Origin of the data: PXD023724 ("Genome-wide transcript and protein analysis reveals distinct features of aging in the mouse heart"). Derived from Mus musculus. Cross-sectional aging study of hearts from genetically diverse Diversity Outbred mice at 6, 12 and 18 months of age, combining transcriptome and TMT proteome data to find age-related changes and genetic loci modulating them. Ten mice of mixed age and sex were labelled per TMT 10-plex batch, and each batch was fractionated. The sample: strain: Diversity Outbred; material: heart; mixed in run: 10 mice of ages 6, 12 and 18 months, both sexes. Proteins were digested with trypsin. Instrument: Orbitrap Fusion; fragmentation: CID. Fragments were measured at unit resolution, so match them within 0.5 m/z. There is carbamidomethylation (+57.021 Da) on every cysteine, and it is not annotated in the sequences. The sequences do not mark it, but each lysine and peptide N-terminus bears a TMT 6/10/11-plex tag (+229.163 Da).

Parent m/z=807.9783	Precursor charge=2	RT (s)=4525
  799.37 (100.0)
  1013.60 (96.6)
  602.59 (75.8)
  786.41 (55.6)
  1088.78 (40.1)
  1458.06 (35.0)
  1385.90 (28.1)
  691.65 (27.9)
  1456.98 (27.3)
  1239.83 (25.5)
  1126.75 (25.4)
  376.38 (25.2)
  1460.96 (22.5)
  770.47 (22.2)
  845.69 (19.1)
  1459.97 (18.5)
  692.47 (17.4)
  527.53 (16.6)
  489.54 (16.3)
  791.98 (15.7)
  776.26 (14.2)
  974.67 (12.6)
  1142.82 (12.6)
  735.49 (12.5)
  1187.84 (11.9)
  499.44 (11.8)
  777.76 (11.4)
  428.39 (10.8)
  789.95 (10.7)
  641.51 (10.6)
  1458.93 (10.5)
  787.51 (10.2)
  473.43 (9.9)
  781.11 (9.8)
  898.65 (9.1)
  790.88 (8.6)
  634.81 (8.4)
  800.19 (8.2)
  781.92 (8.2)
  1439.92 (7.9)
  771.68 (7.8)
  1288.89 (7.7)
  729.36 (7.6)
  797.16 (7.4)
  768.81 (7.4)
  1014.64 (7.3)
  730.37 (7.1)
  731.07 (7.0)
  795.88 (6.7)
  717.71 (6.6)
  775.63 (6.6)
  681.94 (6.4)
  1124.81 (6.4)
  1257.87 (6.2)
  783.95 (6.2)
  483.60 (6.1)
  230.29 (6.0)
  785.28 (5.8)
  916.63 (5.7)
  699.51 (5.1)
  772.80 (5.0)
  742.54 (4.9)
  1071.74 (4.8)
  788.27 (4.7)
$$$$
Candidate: PTVNEQDLLK
Assignment confidence: 99%
Close rivals: none
Theoretical neutral mass: 1613.9394 Da
Share of listed intensity explained: 53%
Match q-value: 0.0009
Protein: Vacuolar protein sorting-associated protein 4B (Vps4b, P46467)
Location: 423-432
Species: Mus musculus
Residues whose order the peaks leave open: none
Marked peaks:
m/z 376.38: y1+
m/z 428.39: b2+
m/z 489.54: y2+
m/z 499.44: a3+
m/z 527.53: b3+
m/z 602.59: y3+
m/z 641.51: b4+
m/z 699.51: y4-H2O+
m/z 717.71: y4+
m/z 742.54: a5+
m/z 770.47: b5+
m/z 799.37: precursor-H2O++
m/z 845.69: y5+
m/z 898.65: b6+
m/z 974.67: y6+
m/z 1013.60: b7+
m/z 1014.64: b7+ M+1
m/z 1071.74: y7-NH3+
m/z 1088.78: y7+
m/z 1126.75: b8+
m/z 1187.84: y8+
m/z 1239.83: b9+
m/z 1288.89: y9+